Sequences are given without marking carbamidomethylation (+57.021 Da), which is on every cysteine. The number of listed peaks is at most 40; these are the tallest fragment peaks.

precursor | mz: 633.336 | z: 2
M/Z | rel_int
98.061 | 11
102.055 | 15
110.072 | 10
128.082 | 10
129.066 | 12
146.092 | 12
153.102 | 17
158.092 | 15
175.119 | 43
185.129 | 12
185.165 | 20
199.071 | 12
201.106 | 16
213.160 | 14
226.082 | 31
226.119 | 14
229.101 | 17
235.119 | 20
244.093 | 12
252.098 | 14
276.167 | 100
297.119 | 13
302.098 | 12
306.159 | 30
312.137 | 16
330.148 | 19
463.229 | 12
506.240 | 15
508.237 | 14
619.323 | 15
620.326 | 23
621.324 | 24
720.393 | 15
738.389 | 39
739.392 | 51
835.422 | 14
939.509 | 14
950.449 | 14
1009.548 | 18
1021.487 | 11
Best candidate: VLATGGTGFVGMR - 0.90
Modifications: none | Bonds covered: 3 of 12 | Order not shown by the fragments: V1-L2, A3-G11
Identified fragments:
- y1-NH3, 158.092
- y1, 175.119
- a2, 185.165
- b2, 213.160
- y2, 306.159

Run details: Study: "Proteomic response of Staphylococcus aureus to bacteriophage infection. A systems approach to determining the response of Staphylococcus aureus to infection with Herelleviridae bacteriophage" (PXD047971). Sampled organism(s): Staphylococcus aureus. Proteins were subjected to digestion with trypsin. Data were collected on Q Exactive HF.